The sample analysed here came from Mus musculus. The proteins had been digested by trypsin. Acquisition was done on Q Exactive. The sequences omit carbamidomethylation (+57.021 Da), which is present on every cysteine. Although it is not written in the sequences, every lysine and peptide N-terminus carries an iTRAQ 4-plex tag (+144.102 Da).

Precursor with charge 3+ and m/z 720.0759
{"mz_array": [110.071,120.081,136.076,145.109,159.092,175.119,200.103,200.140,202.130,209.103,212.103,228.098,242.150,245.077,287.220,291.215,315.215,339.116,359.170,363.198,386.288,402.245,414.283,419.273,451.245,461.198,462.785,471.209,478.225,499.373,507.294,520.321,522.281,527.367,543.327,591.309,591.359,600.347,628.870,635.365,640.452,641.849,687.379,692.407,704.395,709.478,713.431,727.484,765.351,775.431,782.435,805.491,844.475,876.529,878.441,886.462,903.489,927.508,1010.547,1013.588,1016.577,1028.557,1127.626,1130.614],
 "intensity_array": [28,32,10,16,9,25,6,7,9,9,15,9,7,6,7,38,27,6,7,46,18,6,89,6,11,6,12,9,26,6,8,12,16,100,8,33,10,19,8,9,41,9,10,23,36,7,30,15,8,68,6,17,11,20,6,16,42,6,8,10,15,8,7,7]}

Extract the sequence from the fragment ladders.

Precursor record: m/z 720.0759 | charge 3+ | neutral mass 2157.206 Da.

y ions: C-terminus first, starting mass water plus a proton (19.018):
y1 291.215: +272.197 = K(+144.10)
y2 419.273: +128.058 = Q
y3 520.321: +101.048 = T
y4 591.359: +71.038 = A
y5 692.407: +101.048 = T
y6 805.491: +113.084 = L/I
y7 876.529: +71.038 = A
y8 1013.588: +137.059 = H
Gap between the last y ion and the whole peptide (MH+): 1144.63 = a gap, left open

b series, N-terminal residue first, counted from a proton (1.007):
b1 202.130: +201.123 = G with the terminal +144.10
b2 315.215: +113.085 = L/I
b3 414.283: +99.068 = V
b4 543.327: +129.044 = E
b5 600.347: +57.020 = G
b6 713.431: +113.084 = L/I
b7 844.475: +131.044 = M

The complement of y 1013.588 lies 301.16 from b 844.475: a gap, left open

The steps fix GLVEGLM[gap 301.16]HALTATQK, where a mass stands for residues that they leave open. Each L may be isoleucine.

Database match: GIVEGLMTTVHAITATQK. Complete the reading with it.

TTV weighs 301.164, for the gap of 301.16.
Calculated mass 2157.207 Da; observed 2157.206 Da.

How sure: secure, 99%
Labelled peaks: y1 = 291.215, y2 = 419.273, y3 = 520.321, y4 = 591.359, y5 = 692.407, y6 = 805.491, y7 = 876.529, y8 = 1013.588, y8(2+) = 507.294, b1 = 202.130, b2 = 315.215, b3 = 414.283, b4 = 543.327, b5 = 600.347, b6 = 713.431, b7 = 844.475, b11(2+) = 641.849, y2-17 = 402.245, b8-18 = 927.508, b9-18 = 1028.557, b10-18 = 1127.626, b14-18(2+) = 775.431, a2 = 287.220, a3 = 386.288, int(HA) = 209.103, immonium H = 110.071, whole tag = 145.109